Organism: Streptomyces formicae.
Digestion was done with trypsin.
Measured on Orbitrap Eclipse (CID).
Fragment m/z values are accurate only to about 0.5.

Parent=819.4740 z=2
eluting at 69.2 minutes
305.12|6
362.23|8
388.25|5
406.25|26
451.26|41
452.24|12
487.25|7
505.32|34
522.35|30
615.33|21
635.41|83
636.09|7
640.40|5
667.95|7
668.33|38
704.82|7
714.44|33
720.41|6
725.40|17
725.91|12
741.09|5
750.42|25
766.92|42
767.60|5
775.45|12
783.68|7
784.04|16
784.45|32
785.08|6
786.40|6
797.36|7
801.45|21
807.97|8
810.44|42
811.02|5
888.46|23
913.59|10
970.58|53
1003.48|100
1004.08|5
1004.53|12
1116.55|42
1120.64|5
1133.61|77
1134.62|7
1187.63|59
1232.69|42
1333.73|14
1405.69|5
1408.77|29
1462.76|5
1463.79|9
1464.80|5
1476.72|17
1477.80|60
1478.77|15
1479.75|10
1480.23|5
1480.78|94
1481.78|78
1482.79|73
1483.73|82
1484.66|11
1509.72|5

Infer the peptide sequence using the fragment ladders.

Precursor m/z 819.4740 at 2+ works out to 1636.933 Da neutral mass.

From a start of water plus a proton (19.018), the y ions read from the C-terminal end:
y1 451.26: +432.24 = K(+304.21)
y2 522.35: +71.09 = A
y3 635.41: +113.06 = L/I
y4 750.42: +115.01 = D
y5 913.59: +163.17 = Y
y6 970.58: +56.99 = G
y7 1133.61: +163.03 = Y
y8 1232.69: +99.08 = V
Remainder from the last y ion to MH+: 405.25 = T with the terminal +304.21

b ladder from the N-terminus, baseline proton = 1.007:
b1 406.25: +405.24 = T with the terminal +304.21
b2 505.32: +99.07 = V
b3 668.33: +163.01 = Y
b4 725.40: +57.07 = G
b5 888.46: +163.06 = Y
b6 1003.48: +115.02 = D
b7 1116.55: +113.07 = L/I
b8 1187.63: +71.08 = A
Gap between the last b ion and the whole peptide (MH+, less water): 432.30 = K(+304.21)

The assignment is [TMTpro]-TVYGYDLAK[TMTpro], and calculation gives its mass as 1636.932 Da. The mass differences alone cannot distinguish L from I.

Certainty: very high
What each peak is:
mz,ion
451.26,y1+
522.35,y2+
635.41,y3+
750.42,y4+
913.59,y5+
970.58,y6+
1133.61,y7+
1232.69,y8+
406.25,b1+
505.32,b2+
668.33,b3+
725.40,b4+
888.46,b5+
1003.48,b6+
1116.55,b7+
1187.63,b8+
487.25,b2-H2O+
640.40,a3+
810.44,prec-H2O++
452.24,y1+ M+1
1134.62,y7+ M+1